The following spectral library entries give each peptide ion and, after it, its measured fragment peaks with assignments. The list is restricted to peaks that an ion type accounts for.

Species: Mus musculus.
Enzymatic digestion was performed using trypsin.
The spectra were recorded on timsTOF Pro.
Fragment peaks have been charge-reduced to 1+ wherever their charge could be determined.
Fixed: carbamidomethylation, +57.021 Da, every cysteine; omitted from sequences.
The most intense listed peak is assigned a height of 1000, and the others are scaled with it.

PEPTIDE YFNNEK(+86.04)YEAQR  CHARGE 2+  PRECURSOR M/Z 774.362
1547.715 ... 1000 "precursor"
1237.580 ... 121 "y9"
880.452 ... 89 "y6"
666.323 ... 80 "y5"
503.257 ... 64 "y4"
882.401 ... 56 "b6"
668.266 ... 53 "b5"
1123.535 ... 41 "y8"
1384.653 ... 38 "y10"
374.215 ... 36 "y3"
1009.493 ... 27 "y7"
283.144 ... 20 "a2"
651.239 ... 19 "b5-NH3"
311.140 ... 18 "b2"
1367.632 ... 17 "y10-NH3"
425.179 ... 16 "b3"
1028.443 ... 13 "b7-NH3"
1220.557 ... 13 "y9-NH3"
865.378 ... 11 "b6-NH3"
Confidence in the match: 90%

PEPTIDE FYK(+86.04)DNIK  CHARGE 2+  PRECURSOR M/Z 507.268
1013.528 ... 1000 "precursor"
703.397 ... 533 "y5"
866.461 ... 374 "y6"
489.266 ... 107 "y4"
283.143 ... 97 "a2"
311.137 ... 42 "b2"
848.448 ... 40 "y6-H2O"
498.760 ... 39 "precursor-NH3++"
374.241 ... 38 "y3"
498.260 ... 34 "precursor-H2O++"
685.381 ... 33 "y5-H2O"
557.295 ... 22 "internal K(+86.04)DNI"
686.373 ... 19 "y5-NH3"
352.208 ... 16 "y5++"
425.228 ... 14 "y6-NH3++"
867.412 ... 13 "b6"
Confidence in the match: 90%

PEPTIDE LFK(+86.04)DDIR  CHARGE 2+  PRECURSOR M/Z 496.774
732.390 ... 1000 "y5"
879.457 ... 553 "y6"
518.255 ... 223 "y4"
288.201 ... 130 "y2"
705.347 ... 104 "b5"
714.374 ... 73 "y5-H2O"
475.295 ... 69 "b3"
366.700 ... 29 "y5++"
592.265 ... 29 "internal FK(+86.04)DD"
403.232 ... 27 "y3"
861.448 ... 22 "y6-H2O"
261.161 ... 22 "b2"
818.425 ... 17 "b6"
590.320 ... 16 "b4"
362.209 ... 10 "internal FK(+86.04)"
Confidence in the match: 90%